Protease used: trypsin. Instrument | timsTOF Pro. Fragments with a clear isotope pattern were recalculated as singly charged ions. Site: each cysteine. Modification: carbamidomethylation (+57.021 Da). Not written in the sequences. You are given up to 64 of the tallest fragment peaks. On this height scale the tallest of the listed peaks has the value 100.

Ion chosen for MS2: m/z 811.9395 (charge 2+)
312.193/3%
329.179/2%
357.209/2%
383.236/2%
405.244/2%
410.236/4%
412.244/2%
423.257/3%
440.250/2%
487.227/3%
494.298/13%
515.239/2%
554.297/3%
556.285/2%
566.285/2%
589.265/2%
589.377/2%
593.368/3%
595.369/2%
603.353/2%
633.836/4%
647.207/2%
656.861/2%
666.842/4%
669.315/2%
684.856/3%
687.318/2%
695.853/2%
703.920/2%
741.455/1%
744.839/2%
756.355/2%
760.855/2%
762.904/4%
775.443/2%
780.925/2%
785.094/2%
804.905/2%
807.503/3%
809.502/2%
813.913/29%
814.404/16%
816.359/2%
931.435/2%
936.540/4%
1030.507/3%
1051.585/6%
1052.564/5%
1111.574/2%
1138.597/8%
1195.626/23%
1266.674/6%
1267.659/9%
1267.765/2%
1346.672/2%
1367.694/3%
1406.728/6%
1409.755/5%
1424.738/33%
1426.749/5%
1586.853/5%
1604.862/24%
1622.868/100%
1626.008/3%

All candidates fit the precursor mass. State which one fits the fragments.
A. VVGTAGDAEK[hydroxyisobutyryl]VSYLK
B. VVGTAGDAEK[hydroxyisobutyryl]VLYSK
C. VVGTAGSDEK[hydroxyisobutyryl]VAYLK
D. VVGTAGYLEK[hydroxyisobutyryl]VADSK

C, sequence VVGTAGSDEK[hydroxyisobutyryl]VAYLK. In terms of matched b and y ions, the counts are 8 for A, 7 for B, 16 for C and 7 for D.

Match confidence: 90%
Annotation: y3 at 423.257 | y4 at 494.298 | y5 at 593.368 | y6 at 807.503 | y7 at 936.540 | y8 at 1051.585 | y9 at 1138.597 | y10 at 1195.626 | y11 at 1266.674 | y11 2+ at 633.836 | y12 at 1367.694 | y13 at 1424.738 | b4 at 357.209 | b8 at 687.318 | b9 at 816.359 | b10 at 1030.507 | y13-H2O at 1406.728 | b5-H2O at 410.236 | b7-H2O at 554.297 | b8-H2O at 669.315 | b11-H2O at 1111.574 | b11-H2O 2+ at 556.285 | b13-NH3 at 1346.672 | prec at 1622.868